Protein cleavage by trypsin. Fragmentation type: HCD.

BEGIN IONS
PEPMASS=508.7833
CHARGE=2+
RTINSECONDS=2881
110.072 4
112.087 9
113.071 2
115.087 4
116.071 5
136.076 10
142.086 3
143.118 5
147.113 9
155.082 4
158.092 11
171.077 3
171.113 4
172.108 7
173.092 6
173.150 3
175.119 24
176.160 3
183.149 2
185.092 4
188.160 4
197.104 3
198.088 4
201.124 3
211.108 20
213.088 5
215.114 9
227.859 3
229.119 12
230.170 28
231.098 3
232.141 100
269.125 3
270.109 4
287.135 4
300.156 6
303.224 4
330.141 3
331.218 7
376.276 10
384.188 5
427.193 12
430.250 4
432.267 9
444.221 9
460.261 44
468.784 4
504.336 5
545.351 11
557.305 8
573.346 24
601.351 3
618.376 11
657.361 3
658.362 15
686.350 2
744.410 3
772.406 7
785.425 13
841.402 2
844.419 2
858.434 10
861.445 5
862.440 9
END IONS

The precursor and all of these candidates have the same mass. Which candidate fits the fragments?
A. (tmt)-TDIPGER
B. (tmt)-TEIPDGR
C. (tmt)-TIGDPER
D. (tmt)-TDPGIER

B, i.e. (tmt)-TEIPDGR. Series b and y, matched ions: 3 for A, 9 for B, 4 for C and 3 for D.

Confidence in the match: 0.95
Assigned peaks: 175.119 y1, 232.141 y2, 444.221 y4, 557.305 y5, 686.350 y6, 331.218 b1, 460.261 b2, 573.346 b3, 785.425 b5, 158.092 y1-NH3, 215.114 y2-NH3, 330.141 y3-NH3, 427.193 y4-NH3, 303.224 a1, 432.267 a2, 545.351 a3, 185.092 int(PD-CO), 213.088 int(PD), 270.109 int(PDG), 112.087 imm R-NH3, 230.170 cleaved tag